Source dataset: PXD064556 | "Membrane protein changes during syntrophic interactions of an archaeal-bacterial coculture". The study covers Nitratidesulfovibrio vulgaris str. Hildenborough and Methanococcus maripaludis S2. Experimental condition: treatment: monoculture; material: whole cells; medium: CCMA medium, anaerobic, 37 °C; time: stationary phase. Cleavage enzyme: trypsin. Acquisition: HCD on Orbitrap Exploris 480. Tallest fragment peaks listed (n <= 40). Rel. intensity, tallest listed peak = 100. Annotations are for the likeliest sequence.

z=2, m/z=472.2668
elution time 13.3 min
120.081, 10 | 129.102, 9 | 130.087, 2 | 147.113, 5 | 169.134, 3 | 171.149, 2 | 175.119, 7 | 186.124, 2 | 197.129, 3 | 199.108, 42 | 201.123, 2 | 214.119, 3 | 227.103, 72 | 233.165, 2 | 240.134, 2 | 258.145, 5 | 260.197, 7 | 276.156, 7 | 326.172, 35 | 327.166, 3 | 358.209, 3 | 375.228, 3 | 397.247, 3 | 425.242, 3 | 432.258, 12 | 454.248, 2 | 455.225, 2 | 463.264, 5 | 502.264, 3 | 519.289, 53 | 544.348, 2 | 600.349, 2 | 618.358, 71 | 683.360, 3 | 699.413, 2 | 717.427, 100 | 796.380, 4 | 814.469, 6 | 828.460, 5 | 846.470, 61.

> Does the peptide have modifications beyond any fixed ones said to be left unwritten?
Negative.

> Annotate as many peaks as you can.
- 175.12: y1 +R
- 432.26: y4 +GTV
- 519.29: y5 +S
- 618.36: y6 +V
- 717.43: y7 +V
- 846.47: y8 +E
- 227.10: b2 +PE
- 326.17: b3 +V
- 425.24: b4 +V
- 358.21: y3-NH3
- 502.26: y5-NH3
- 600.35: y6-H2O
- 699.41: y7-H2O
- 828.46: y8-H2O
- 199.11: a2
- 397.25: a4
- 463.26: prec-H2O++
- 201.12: int(TV)
- 240.13: int(GTV-H2O)
- 258.15: int(GTV)

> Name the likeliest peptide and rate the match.
- PEVVSGTVR - 0.99

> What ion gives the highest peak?
The peak at m/z 717.427 belongs to y7, i.e. the last 7 residues (VVSGTVR), charge 1+.

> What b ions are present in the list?
b2, b3 and b4.